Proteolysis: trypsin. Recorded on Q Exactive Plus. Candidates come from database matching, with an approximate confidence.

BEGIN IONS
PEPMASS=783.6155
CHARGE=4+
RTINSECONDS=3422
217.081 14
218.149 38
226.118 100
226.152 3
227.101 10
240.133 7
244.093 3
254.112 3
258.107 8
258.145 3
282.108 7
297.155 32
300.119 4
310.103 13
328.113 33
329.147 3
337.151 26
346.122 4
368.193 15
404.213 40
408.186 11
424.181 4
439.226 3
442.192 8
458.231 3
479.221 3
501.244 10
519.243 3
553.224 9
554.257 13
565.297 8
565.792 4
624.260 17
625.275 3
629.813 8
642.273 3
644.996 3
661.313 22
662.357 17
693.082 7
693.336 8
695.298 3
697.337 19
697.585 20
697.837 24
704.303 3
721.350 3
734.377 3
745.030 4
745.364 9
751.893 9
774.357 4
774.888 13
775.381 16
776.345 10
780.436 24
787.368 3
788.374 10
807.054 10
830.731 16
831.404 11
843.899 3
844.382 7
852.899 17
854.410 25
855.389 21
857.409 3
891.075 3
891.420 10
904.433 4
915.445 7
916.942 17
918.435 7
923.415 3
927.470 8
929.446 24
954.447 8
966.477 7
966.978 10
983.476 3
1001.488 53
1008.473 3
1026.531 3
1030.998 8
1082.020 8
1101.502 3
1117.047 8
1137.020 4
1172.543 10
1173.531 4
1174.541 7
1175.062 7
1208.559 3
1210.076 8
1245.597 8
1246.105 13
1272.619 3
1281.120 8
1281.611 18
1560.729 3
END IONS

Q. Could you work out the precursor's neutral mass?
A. It comes to 3130.433 Da, via (m/z − 1.00728) × 4.

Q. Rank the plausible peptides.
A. ESEPQAAADATEVKESTEEKPKDAADGEAK, 0.99

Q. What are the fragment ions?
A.
- 218.149: y2
- 404.213: y4
- 519.243: y5
- 661.313: y7
- 776.345: y8
- 904.433: y9
- 1001.488: y10
- 501.244: y10(2+)
- 565.297: y11(2+)
- 629.813: y12(2+)
- 788.374: y15(2+)
- 852.899: y16(2+)
- 916.942: y17(2+)
- 966.477: y18(2+)
- 1030.998: y19(2+)
- 721.350: y20(3+)
- 1117.047: y21(2+)
- 745.030: y21(3+)
- 1174.541: y22(2+)
- 1210.076: y23(2+)
- 807.054: y23(3+)
- 1245.597: y24(2+)
- 830.731: y24(3+)
- 1281.120: y25(2+)
- 854.410: y25(3+)
- 929.446: y27(3+)
- 697.337: y27(4+)
- 217.081: b2
- 346.122: b3
- 642.273: b6
- 983.476: y10-H2O
- 843.899: y16-H2O(2+)
- 844.382: y16-NH3(2+)
- 328.113: b3-H2O
- 553.224: b5-H2O
- 624.260: b6-H2O
- 695.298: b7-H2O
- 226.118: int. PQ
- 226.152: int. KP
- 227.101: int. EP
- 240.133: int. KE-H2O
- 244.093: int. ADG
- 258.107: int. AAD
- 258.145: int. KE
- 297.155: int. PQA
- 329.147: int. AAAD
- 368.193: int. PQAA
- 439.226: int. PQAAA
- 442.192: int. SEPQ
- 554.257: int. PQAAAD
- 697.585: y27(4+) iso1
- 697.837: y27(4+) iso2
- 745.364: y21(3+) iso1
- 966.978: y18(2+) iso1
- 1246.105: y24(2+) iso1
- 1281.611: y25(2+) iso1